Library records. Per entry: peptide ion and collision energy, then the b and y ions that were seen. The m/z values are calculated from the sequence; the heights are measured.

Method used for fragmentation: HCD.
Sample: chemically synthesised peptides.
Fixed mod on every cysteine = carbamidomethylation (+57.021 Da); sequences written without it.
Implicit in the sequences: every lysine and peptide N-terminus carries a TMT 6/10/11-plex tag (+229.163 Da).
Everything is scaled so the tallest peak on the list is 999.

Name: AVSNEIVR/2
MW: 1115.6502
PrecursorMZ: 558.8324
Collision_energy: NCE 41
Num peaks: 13
175.119 719 y1
274.187 70 y2
301.207 260 b1
387.271 170 y3
400.276 220 b2
487.308 110 b3
516.314 30 y4
601.351 360 b4
630.357 40 y5
717.389 120 y6
730.393 999 b5
816.457 160 y7
843.477 220 b6

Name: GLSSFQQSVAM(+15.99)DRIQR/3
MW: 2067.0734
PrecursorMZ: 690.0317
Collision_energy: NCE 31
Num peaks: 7
175.119 428 y1
286.685 999 y4^2
287.192 285 b1
574.340 285 b4
721.408 285 b5
849.467 285 b6
947.488 285 b15^2

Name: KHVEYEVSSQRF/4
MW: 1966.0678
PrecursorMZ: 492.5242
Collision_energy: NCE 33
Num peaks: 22
242.167 20 b2^3
269.143 10 y4^2
275.190 20 b3^3
294.218 10 b1^2
312.659 20 y5^2
318.204 160 b4^3
322.187 20 y2
362.747 270 b2^2
372.559 100 b5^3
412.281 180 b3^2
415.573 130 b6^3
450.246 90 y3
476.803 799 b4^2
537.278 260 y4
558.334 420 b5^2
587.428 10 b1
622.856 999 b6^2
624.310 709 y5
672.390 80 b7^2
723.378 200 y6
852.421 40 y7
1015.484 20 y8

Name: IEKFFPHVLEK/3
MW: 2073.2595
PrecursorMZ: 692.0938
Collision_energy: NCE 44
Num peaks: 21
343.254 380 b1
376.276 839 y1
415.281 440 b3^2
427.768 70 y5^2
472.297 370 b2
488.815 779 b4^2
505.318 569 y2
562.349 999 b5^2
610.876 160 b6^2
618.402 949 y3
679.405 380 b7^2
717.471 470 y4
728.939 50 b8^2
785.482 30 b9^2
829.555 180 b3
854.530 150 y5
866.514 50 y10^2
951.582 270 y6
976.623 110 b4
1098.651 20 y7
1123.692 70 b5

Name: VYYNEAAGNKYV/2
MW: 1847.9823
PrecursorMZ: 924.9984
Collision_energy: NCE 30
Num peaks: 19
329.239 999 b1
492.302 519 b2
638.407 300 y3
655.365 320 b3
752.450 70 y4
769.408 120 b4
784.927 450 b10^2
809.472 300 y5
866.459 529 b11^2
880.509 310 y6
898.451 380 b5
951.546 310 y7
969.488 330 b6
1040.525 170 b7
1080.589 110 y8
1194.632 220 y9
1211.589 120 b9
1357.695 240 y10
1520.758 290 y11

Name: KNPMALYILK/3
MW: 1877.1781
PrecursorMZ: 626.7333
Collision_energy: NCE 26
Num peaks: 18
351.239 120 b2^2
376.276 350 y1
465.286 320 b4^2
489.360 579 y2
500.804 519 b5^2
557.346 909 b6^2
589.364 50 y8^2
602.444 400 y3
638.878 999 b7^2
695.420 839 b8^2
701.471 50 b2
751.962 290 b9^2
765.507 420 y4
878.591 190 y5
949.628 150 y6
1000.601 40 b5
1113.685 40 b6
1177.722 30 y8

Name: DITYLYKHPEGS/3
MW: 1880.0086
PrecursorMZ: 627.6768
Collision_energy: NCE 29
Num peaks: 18
292.114 40 y3
345.197 70 b1
389.167 719 y4
442.245 20 y6^2
458.281 30 b2
523.777 50 y7^2
526.226 80 y5
559.329 70 b3
580.319 30 y8^2
661.851 10 y9^2
678.402 749 b7^2
722.392 120 b4
746.932 999 b8^2
768.917 10 y11^2
835.476 80 b5
883.484 30 y6
998.540 20 b6
1046.547 20 y7

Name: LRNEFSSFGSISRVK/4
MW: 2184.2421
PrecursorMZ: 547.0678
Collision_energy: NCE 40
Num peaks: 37
211.153 10 y3^3
250.181 140 b2^2
307.203 80 b3^2
316.226 20 y3^2
343.254 110 b1
359.742 40 y4^2
371.724 290 b4^2
376.276 999 y1
403.910 20 y9^3
416.284 30 y5^2
445.258 80 b5^2
459.800 60 y6^2
475.344 390 y2
488.311 320 y7^2
499.355 30 b2
532.290 250 b7^2
561.845 240 y8^2
570.976 80 b13^3
603.998 20 b14^3
605.361 370 y9^2
613.398 20 b3
615.006 20 y14^3
634.335 460 b9^2
648.877 519 y10^2
677.851 390 b10^2
718.477 20 y4
722.411 220 y11^2
734.393 50 b11^2
742.441 210 b4
777.909 80 b12^2
786.933 70 y12^2
843.954 60 y13^2
905.494 20 b14^2
975.615 30 y7
976.541 20 b6
1063.573 30 b7
1354.695 30 b10

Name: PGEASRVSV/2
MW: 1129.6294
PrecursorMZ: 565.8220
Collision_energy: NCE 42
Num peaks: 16
118.086 154 y1
205.118 538 y2
304.187 38 y3
327.223 38 b1
384.244 154 b2
414.232 999 b6^2
460.288 77 y4
463.766 96 b7^2
507.283 307 b8^2
513.287 807 b3
547.320 96 y5
584.324 768 b4
618.357 500 y6
671.356 403 b5
747.400 77 y7
804.421 288 y8